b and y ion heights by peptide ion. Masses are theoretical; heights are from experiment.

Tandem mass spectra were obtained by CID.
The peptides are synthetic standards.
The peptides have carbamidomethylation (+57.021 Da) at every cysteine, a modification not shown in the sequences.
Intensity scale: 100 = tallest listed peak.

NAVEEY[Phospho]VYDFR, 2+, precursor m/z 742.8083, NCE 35
285.156	50.0 (b3)
322.187	38.0 (y2)
350.177	8.0 (y5 2+)
414.198	18.0 (b4)
437.214	33.0 (y3)
471.691	27.0 (y6 2+)
536.213	8.0 (y7 2+)
543.241	19.0 (b5)
600.278	60.0 (y4)
600.734	26.0 (y8 2+)
650.268	90.0 (y9 2+)
685.787	49.0 (y10 2+)
699.346	100.0 (y5)
786.271	11.0 (b6)
885.339	35.0 (b7)
942.376	56.0 (y6)
1048.402	22.0 (b8)
1071.418	69.0 (y7)
1163.429	39.0 (b9)
1200.461	65.0 (y8)
1299.529	30.0 (y9)
1310.498	20.0 (b10)

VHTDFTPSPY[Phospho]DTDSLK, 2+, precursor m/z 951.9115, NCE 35
338.182	4.0 (b3)
347.229	5.0 (y3)
453.209	6.0 (b4)
462.256	2.0 (y4)
563.304	10.0 (y5)
600.278	13.0 (b5)
601.753	5.0 (y10 2+)
678.330	2.0 (y6)
701.325	33.0 (b6)
725.811	3.0 (y12 2+)
798.378	1.0 (b7)
822.317	2.0 (b14 2+)
833.848	4.0 (y14 2+)
878.859	6.0 (b15 2+)
885.410	13.0 (b8)
902.377	8.0 (y15 2+)
921.360	8.0 (y7)
982.463	1.0 (b9)
1018.413	20.0 (y8)
1105.445	10.0 (y9)
1202.498	100.0 (y10)
1225.493	2.0 (b10)
1303.545	27.0 (y11)
1340.520	10.0 (b11)
1441.567	2.0 (b12)
1450.614	12.0 (y12)
1556.594	5.0 (b13)
1565.641	8.0 (y13)
1643.626	1.0 (b14)
1666.688	17.0 (y14)
1756.710	3.0 (b15)

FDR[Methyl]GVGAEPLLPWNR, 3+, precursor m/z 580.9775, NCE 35
286.651	16.0 (y4 2+)
289.162	1.0 (y2)
343.193	8.0 (y5 2+)
423.709	22.0 (b8 2+)
433.219	2.0 (b3)
448.261	90.0 (y7 2+)
472.235	11.0 (b9 2+)
475.241	5.0 (y3)
490.241	2.0 (b4)
512.782	5.0 (y8 2+)
528.777	34.0 (b10 2+)
548.301	4.0 (y9 2+)
572.294	100.0 (y4)
589.309	2.0 (b5)
633.846	3.0 (b12 2+)
646.331	2.0 (b6)
685.378	17.0 (y5)
717.368	4.0 (b7)
726.885	3.0 (b13 2+)
739.915	6.0 (y13 2+)
783.907	2.0 (b14 2+)
798.462	4.0 (y6)
846.410	45.0 (b8)
895.515	16.0 (y7)
1056.547	5.0 (b10)
1169.631	8.0 (b11)

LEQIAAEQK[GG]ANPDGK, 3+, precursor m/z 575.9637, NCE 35
204.134	3.0 (y2)
243.134	12.0 (b2)
371.193	10.0 (b3)
416.214	9.0 (y4)
422.220	4.0 (y7 2+)
484.277	5.0 (b4)
486.249	4.0 (y8 2+)
530.257	7.0 (y5)
550.770	6.0 (y9 2+)
555.314	6.0 (b5)
563.299	4.0 (b9 2+)
586.289	8.0 (y10 2+)
598.817	1.0 (b10 2+)
601.294	8.0 (y6)
621.807	33.0 (y11 2+)
626.351	4.0 (b6)
655.839	3.0 (b11 2+)
678.349	32.0 (y12 2+)
742.379	100.0 (y13 2+)
755.393	3.0 (b7)
761.878	2.0 (b13 2+)
806.900	7.0 (y14 2+)
843.432	2.0 (y7)
883.452	1.0 (b8)

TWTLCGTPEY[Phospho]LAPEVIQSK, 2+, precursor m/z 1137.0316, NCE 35
362.203	5.0 (y3)
475.287	10.0 (y4)
502.266	1.0 (b4)
574.356	8.0 (y5)
662.297	3.0 (b5)
678.826	2.0 (y11 2+)
703.398	2.0 (y6)
719.318	1.0 (b6)
727.352	1.0 (y12 2+)
800.451	100.0 (y7)
806.387	3.0 (y14 2+)
820.366	12.0 (b7)
871.488	33.0 (y8)
886.402	9.0 (y15 2+)
942.944	14.0 (y16 2+)
984.572	17.0 (y9)
993.468	18.0 (y17 2+)
1046.461	5.0 (b9)
1086.508	3.0 (y18 2+)
1227.602	6.0 (y10)
1289.491	7.0 (b10)
1356.645	4.0 (y11)
1402.575	7.0 (b11)
1453.697	78.0 (y12)
1473.612	34.0 (b12)
1554.745	8.0 (y13)
1570.665	2.0 (b13)
1611.767	19.0 (y14)
1699.707	2.0 (b14)
1771.797	6.0 (y15)
1798.776	5.0 (b15)
1884.881	4.0 (y16)
1911.860	4.0 (b16)

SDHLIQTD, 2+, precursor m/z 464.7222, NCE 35
134.045	3.0 (y1)
203.066	1.0 (b2)
235.092	69.0 (y2)
340.125	3.0 (b3)
347.680	2.0 (b6 2+)
363.151	28.0 (y3)
398.203	61.0 (b7 2+)
421.206	3.0 (y7 2+)
453.209	13.0 (b4)
476.235	2.0 (y4)
566.293	60.0 (b5)
589.319	2.0 (y5)
694.352	100.0 (b6)
795.400	20.0 (b7)

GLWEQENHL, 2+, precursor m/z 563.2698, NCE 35
269.161	2.0 (y2)
357.192	7.0 (b3)
383.204	7.0 (y3)
478.217	100.0 (y7 2+)
486.235	10.0 (b4)
497.723	19.0 (b8 2+)
512.246	14.0 (y4)
534.759	3.0 (y8 2+)
614.293	6.0 (b5)
640.305	16.0 (y5)
743.336	4.0 (b6)
769.348	21.0 (y6)
857.379	2.0 (b7)
955.427	10.0 (y7)
994.438	2.0 (b8)

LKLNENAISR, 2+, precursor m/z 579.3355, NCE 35
175.119	8.2 (y1)
242.186	18.0 (b2)
262.151	9.8 (y2)
355.270	11.5 (b3)
356.703	4.9 (b6 2+)
375.235	8.2 (y3)
402.204	1.6 (y7 2+)
446.272	8.2 (y4)
458.746	8.2 (y8 2+)
469.313	4.9 (b4)
492.280	4.9 (b9 2+)
522.793	50.8 (y9 2+)
560.315	18.0 (y5)
598.356	6.6 (b5)
689.358	11.5 (y6)
712.399	3.3 (b6)
783.436	4.9 (b7)
803.401	41.0 (y7)
896.520	6.6 (b8)
916.485	100.0 (y8)
983.552	4.9 (b9)

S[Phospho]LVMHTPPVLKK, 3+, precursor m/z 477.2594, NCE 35
147.113	2.0 (y1)
244.184	2.0 (y4 2+)
275.208	1.0 (y2)
281.090	4.0 (b2)
292.710	5.0 (y5 2+)
341.237	24.0 (y6 2+)
375.156	10.0 (b6 2+)
380.158	19.0 (b3)
388.292	9.0 (y3)
391.760	5.0 (y7 2+)
423.683	9.0 (b7 2+)
460.290	21.0 (y8 2+)
472.209	2.0 (b8 2+)
487.360	5.0 (y4)
525.810	74.0 (y9 2+)
575.344	100.0 (y10 2+)
578.285	1.0 (b10 2+)
584.413	18.0 (y5)
631.886	9.0 (y11 2+)
642.333	2.0 (b11 2+)
648.258	1.0 (b5)
681.466	6.0 (y6)
749.305	3.0 (b6)
919.572	2.0 (y8)

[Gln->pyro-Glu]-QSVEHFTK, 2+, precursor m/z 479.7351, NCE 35
147.113	13.0 (y1)
199.071	3.0 (b2)
248.160	27.0 (y2)
266.648	8.0 (y4 2+)
298.140	10.0 (b3)
331.169	8.0 (y5 2+)
380.703	23.0 (y6 2+)
395.229	71.0 (y3)
406.682	4.0 (b7 2+)
424.219	7.0 (y7 2+)
427.182	6.0 (b4)
532.288	100.0 (y4)
564.241	57.0 (b5)
661.330	47.0 (y5)
711.310	39.0 (b6)
760.399	3.0 (y6)
812.357	51.0 (b7)

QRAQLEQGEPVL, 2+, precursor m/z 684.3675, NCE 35
231.170	1.0 (y2)
285.167	3.0 (b2)
328.223	54.0 (y3)
356.204	1.0 (b3)
457.266	2.0 (y4)
484.263	6.0 (b4)
514.287	4.0 (y5)
520.760	8.0 (b9 2+)
569.286	19.0 (b10 2+)
597.347	10.0 (b5)
618.820	89.0 (b11 2+)
642.346	11.0 (y6)
726.389	13.0 (b6)
771.388	7.0 (y7)
854.448	14.0 (b7)
884.472	4.0 (y8)
911.469	4.0 (b8)
1040.512	100.0 (b9)
1083.568	4.0 (y10)

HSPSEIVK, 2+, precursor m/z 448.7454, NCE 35
147.113	9.0 (y1)
225.098	54.0 (b2)
246.181	5.0 (y2)
359.265	9.0 (y3)
375.693	1.0 (b7 2+)
380.216	2.0 (y7 2+)
409.183	1.0 (b4)
538.226	9.0 (b5)
651.310	9.0 (b6)
672.393	100.0 (y6)
750.378	16.0 (b7)
759.425	37.0 (y7)

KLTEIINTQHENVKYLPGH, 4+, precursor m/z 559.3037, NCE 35
213.098	3.1 (y2)
242.186	3.1 (b2)
293.653	2.0 (y5 2+)
310.151	28.6 (y3)
343.234	1.0 (b3)
349.726	2.0 (b6 2+)
352.854	1.0 (y9 3+)
357.700	4.1 (y6 2+)
398.540	5.1 (y10 3+)
406.747	1.0 (b7 2+)
407.235	2.0 (y7 2+)
423.235	8.2 (y4)
436.570	2.0 (b11 3+)
441.226	1.0 (y11 3+)
457.271	10.2 (b8 2+)
464.256	3.1 (y8 2+)
472.277	4.1 (b4)
474.909	12.2 (y12 3+)
507.607	8.2 (b13 3+)
512.923	12.2 (y13 3+)
521.301	2.0 (b9 2+)
528.777	5.1 (y9 2+)
550.618	99.0 (y14 3+)
585.361	18.4 (b5)
586.298	23.5 (y5)
588.313	17.3 (y15 3+)
589.830	5.1 (b10 2+)
597.307	21.4 (y10 2+)
604.660	6.1 (b15 3+)
631.327	11.2 (y16 3+)
642.355	6.1 (b16 3+)
654.351	3.1 (b11 2+)
661.336	7.1 (y11 2+)
665.009	100.0 (y17 3+)
674.705	3.1 (b17 3+)
693.713	25.5 (b18 3+)
698.445	13.3 (b6)
702.704	33.7 (y18 3+)
711.860	24.5 (y12 2+)
714.393	5.1 (y6)
760.907	39.8 (b13 2+)
768.881	39.8 (y13 2+)
812.488	6.1 (b7)
813.462	3.1 (y7)
824.954	3.1 (b14 2+)
825.423	25.5 (y14 2+)
881.965	14.3 (y15 2+)
913.535	2.0 (b8)
927.505	1.0 (y8)
946.487	9.2 (y16 2+)
963.028	2.0 (b16 2+)
997.010	3.1 (y17 2+)
1041.594	1.0 (b9)
1056.547	1.0 (y9)

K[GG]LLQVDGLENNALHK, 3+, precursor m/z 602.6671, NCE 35
199.132	3.0 (y3 2+)
234.650	1.0 (y4 2+)
235.160	2.0 (b3 2+)
284.172	20.0 (y2)
291.672	5.0 (y5 2+)
299.190	6.0 (b4 2+)
348.724	21.0 (b5 2+)
356.229	43.0 (b2)
397.256	16.0 (y3)
406.237	5.0 (b6 2+)
413.214	20.0 (y7 2+)
434.748	6.0 (b7 2+)
468.293	25.0 (y4)
469.313	62.0 (b3)
491.290	12.0 (b8 2+)
498.267	100.0 (y9 2+)
555.811	54.0 (b9 2+)
582.336	46.0 (y5)
597.372	9.0 (b4)
605.315	2.0 (y11 2+)
612.833	4.0 (b10 2+)
669.854	36.0 (b11 2+)
696.379	73.0 (y6)
705.373	20.0 (b12 2+)
811.467	33.0 (b6)
825.421	56.0 (y7)
830.444	43.0 (b14 2+)
868.489	28.0 (b7)
938.505	4.0 (y8)
981.573	10.0 (b8)
995.527	11.0 (y9)
1110.615	10.0 (b9)
1209.622	2.0 (y11)